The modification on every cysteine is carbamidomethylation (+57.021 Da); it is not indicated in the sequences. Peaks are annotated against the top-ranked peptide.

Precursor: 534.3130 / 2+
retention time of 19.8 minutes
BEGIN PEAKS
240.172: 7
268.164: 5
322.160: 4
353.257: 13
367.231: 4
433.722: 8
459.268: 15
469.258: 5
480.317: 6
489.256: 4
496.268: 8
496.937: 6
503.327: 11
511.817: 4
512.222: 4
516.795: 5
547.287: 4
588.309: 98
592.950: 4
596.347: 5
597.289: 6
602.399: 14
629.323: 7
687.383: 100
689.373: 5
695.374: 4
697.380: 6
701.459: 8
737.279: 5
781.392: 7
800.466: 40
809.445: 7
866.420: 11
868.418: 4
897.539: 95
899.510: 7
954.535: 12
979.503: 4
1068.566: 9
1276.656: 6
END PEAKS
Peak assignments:
- 459.268: y4
- 588.309: y5
- 687.383: y6
- 800.466: y7
- 954.535: y9
- 268.164: b3
- 480.317: b5
- 469.258: y9-NH3(2+)
- 240.172: a3
- 367.231: int GPLV
Hits:
- LGPLVEQGRV - confident, 99%
Mods: none
Elemental formula: C47H82N14O14
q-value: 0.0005
Protein: Apolipoprotein E (APOE, P02649)
Protein's organism: Homo sapiens

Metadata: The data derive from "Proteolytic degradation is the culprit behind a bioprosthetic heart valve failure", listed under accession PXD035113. The sample was taken from Homo sapiens. Proteolysis: trypsin. The spectra were recorded on maXis.